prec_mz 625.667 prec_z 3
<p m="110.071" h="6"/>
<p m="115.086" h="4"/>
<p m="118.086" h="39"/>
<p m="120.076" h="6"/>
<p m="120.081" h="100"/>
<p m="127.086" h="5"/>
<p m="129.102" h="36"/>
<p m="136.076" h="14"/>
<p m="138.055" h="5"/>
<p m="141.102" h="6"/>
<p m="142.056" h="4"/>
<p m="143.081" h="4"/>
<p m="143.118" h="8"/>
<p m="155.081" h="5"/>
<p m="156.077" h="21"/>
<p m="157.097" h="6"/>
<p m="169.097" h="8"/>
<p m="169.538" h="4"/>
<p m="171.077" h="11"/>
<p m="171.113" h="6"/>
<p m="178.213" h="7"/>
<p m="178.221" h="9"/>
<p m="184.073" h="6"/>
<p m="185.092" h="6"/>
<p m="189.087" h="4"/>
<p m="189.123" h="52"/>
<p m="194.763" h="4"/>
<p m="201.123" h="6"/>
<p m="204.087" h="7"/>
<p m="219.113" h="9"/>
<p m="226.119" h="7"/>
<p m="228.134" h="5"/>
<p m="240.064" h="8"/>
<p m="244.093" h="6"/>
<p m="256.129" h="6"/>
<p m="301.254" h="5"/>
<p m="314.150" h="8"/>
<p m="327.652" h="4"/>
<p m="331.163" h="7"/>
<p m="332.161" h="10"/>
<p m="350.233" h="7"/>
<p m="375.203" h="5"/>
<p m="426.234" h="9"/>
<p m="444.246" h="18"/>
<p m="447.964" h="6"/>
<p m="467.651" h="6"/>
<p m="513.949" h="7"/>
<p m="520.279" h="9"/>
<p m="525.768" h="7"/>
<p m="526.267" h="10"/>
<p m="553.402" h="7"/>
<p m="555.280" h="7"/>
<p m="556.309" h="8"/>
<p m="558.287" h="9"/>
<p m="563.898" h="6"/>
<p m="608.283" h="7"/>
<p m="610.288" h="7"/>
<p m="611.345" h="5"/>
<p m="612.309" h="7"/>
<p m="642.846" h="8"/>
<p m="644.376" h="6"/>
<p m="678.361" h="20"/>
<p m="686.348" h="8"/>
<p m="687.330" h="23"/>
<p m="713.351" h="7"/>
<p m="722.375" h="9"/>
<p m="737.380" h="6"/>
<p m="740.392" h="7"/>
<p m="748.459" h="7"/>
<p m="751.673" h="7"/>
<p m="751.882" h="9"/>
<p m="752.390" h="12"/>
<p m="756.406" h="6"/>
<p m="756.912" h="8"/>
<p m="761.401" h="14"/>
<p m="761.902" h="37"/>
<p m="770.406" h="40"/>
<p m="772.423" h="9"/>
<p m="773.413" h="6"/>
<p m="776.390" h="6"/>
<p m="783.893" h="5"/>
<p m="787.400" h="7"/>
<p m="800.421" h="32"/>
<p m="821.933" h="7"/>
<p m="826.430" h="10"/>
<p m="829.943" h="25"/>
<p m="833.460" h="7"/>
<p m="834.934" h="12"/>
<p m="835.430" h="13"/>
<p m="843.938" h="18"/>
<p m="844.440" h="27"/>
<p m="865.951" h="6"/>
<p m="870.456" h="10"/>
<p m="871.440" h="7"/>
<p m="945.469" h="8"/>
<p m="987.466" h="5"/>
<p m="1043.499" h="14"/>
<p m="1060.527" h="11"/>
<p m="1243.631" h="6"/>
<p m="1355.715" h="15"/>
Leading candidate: SDKLNEINEKIAPSFAV [99%]
Modified residues: none; Formula: C83H135N21O28; Theoretical neutral mass: 1873.9785 Da; Share of listed intensity explained: 51%; Backbone bonds with an ion: 11 of 16; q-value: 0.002; Protein: Carbamoyl-phosphate synthase [ammonia], mitochondrial (CPS1, P31327); Protein's organism: Homo sapiens; Observed mass: 1873.979 Da
Fragment ions: imm. F 120.081, y2 189.123, b14++ 770.406, y1 118.086, b7 800.421, b15++ iso1 844.440, b6 687.330, b12++ 678.361, b4 444.246, b15++ 843.938, b12 1355.715, b14-H2O++ 761.401, b9 1043.499, b15-NH3++ 835.430, b15-H2O++ 834.934, int. PSF 332.161, b16-H2O++ 870.456, b4-H2O 426.234, b5 558.287, int. FA 219.113, a7 772.423, y5 520.279, int. AP 169.097, b11++ 642.846, int. PSF-H2O 314.150, b3 331.163, int. PS 185.092, y2-H2O 171.113, int. AP-CO 141.102, int. NE 244.093, int. PS-CO 157.097, int. APS 256.129, int. LN 228.134

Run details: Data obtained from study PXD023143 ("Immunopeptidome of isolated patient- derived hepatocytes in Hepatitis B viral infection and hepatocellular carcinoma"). Source species: Homo sapiens. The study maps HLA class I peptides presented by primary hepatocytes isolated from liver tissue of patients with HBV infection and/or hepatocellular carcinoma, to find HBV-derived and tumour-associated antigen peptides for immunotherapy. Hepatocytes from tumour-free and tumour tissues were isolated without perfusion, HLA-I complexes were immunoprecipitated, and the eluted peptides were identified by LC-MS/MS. The sample: extract: HLA-I bound peptides (immunoprecipitation). No protease digestion was performed before the peptides were measured. Spectra from Orbitrap Fusion Lumos, fragmentation method HCD.